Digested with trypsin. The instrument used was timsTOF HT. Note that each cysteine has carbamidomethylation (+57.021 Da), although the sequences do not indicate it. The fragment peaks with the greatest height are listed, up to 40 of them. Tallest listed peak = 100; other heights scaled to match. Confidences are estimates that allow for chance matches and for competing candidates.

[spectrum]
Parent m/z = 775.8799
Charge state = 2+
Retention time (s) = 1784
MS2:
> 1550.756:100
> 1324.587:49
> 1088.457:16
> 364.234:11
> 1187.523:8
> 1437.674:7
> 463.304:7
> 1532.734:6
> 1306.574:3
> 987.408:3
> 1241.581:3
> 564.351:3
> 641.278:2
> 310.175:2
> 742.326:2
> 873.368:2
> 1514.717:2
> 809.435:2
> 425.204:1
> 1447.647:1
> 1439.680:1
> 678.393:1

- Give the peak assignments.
  310.175	y2 +YK
425.204	y3 +D
641.278	y5 +SE
742.326	y6 +T
873.368	y7 +M
987.408	y8 +N
1088.457	y9 +T
1187.523	y10 +V
1324.587	y11 +H
1437.674	y12 +L
364.234	b3 +ILH
463.304	b4 +V
564.351	b5 +T
678.393	b6 +N
809.435	b7 +M
1241.581	b11
1306.574	y11-H2O
1550.756	prec

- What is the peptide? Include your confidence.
  ILHVTNMTSEDYK (0.99)